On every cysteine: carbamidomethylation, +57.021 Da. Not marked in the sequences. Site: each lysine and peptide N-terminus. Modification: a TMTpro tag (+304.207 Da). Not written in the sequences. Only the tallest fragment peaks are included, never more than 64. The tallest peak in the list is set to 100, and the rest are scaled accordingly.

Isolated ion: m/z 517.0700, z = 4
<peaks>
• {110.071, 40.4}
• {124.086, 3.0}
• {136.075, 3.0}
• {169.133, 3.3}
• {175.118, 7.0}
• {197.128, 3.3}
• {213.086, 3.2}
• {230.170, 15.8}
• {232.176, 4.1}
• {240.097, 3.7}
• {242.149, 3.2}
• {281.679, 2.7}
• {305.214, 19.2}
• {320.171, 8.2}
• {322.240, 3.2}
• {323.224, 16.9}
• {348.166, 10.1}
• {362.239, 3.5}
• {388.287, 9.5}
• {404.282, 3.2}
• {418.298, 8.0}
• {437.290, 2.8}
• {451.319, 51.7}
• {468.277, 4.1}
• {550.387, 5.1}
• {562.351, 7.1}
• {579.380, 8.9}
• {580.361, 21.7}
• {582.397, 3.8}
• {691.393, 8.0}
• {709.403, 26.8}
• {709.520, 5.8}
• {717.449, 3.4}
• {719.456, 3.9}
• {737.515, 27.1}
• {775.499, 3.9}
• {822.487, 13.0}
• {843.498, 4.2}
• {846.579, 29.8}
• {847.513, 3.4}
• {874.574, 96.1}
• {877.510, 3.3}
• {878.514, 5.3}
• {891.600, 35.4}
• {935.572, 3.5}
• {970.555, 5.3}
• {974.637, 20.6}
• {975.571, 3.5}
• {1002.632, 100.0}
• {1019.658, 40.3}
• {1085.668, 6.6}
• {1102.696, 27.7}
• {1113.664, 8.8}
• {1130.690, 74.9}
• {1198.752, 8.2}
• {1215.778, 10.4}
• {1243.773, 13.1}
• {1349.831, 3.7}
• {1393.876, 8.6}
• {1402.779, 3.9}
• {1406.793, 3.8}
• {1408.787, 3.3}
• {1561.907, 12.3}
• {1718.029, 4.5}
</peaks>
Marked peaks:
m/z 110.07: imm H
m/z 242.15: internal QL
m/z 281.68: y2-H2O^2
m/z 305.21: intact tag
m/z 451.32: y1
m/z 562.35: y2-H2O
m/z 580.36: y2
m/z 691.39: y3-H2O
m/z 709.40: y3
m/z 709.52: a1
m/z 737.52: b1
m/z 822.49: y4
m/z 846.58: a2
m/z 874.57: b2
m/z 935.57: y5
m/z 974.64: a3
m/z 1002.63: b3
m/z 1102.70: a4
m/z 1113.66: b4-NH3
m/z 1130.69: b4
m/z 1215.78: a5
m/z 1243.77: b5
Hits:
* KHQQLLEEK (very high, 99%)
Molecular formula: C74[13C]21H160N18[15N]6O25 | Calculated monoisotopic mass: 2064.2513 Da | Error: -0.2 ppm | Explained intensity: 67% | Protein: Myosin-10 (Myh10, Q61879) | Protein's organism: Mus musculus | Neutral mass: 2064.251 Da

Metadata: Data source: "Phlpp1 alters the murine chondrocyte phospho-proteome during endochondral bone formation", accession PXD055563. The sample was prepared from Mus musculus. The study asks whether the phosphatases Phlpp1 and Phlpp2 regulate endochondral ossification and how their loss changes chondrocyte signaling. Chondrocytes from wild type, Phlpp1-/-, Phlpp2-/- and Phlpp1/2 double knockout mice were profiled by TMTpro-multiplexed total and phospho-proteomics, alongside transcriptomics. Protein digestion was performed with trypsin. The instrument was Orbitrap Fusion Lumos.